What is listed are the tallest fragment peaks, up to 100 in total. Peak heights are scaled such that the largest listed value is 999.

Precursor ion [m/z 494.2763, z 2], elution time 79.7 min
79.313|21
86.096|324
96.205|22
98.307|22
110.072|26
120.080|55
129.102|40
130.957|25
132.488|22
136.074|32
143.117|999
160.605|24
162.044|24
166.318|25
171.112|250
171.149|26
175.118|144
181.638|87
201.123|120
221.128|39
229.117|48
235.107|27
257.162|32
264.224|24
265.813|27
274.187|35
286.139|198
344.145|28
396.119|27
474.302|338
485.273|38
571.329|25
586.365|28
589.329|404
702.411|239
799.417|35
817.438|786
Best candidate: GIDLDSIVR - 99%
Formula: C42H74N12O15
Calculated mass: 986.5397 Da
Share of listed intensity explained: 85%
Backbone bonds with an ion: 6 of 8
Order not shown by the fragments: G1-I2, S6-I7
Identified fragments: 86.096 -> L/I immonium; 143.117 -> a2; 171.112 -> b2; 175.118 -> y1; 201.123 -> internal SI; 229.117 -> internal ID; 257.162 -> y2-17; 274.187 -> y2; 286.139 -> b3; 344.145 -> internal DLD; 474.302 -> y4; 485.273 -> prec-18^2; 589.329 -> y5; 702.411 -> y6; 817.438 -> y7

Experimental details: The sample under study is from Arabidopsis thaliana. Experimental condition: genotype: DCS2 overexpression (YFP tag); treatment: immunoprecipitation bait DCS2 (YFP tag). The peptides come from proteins digested with trypsin. Setup: Orbitrap Fusion, HCD.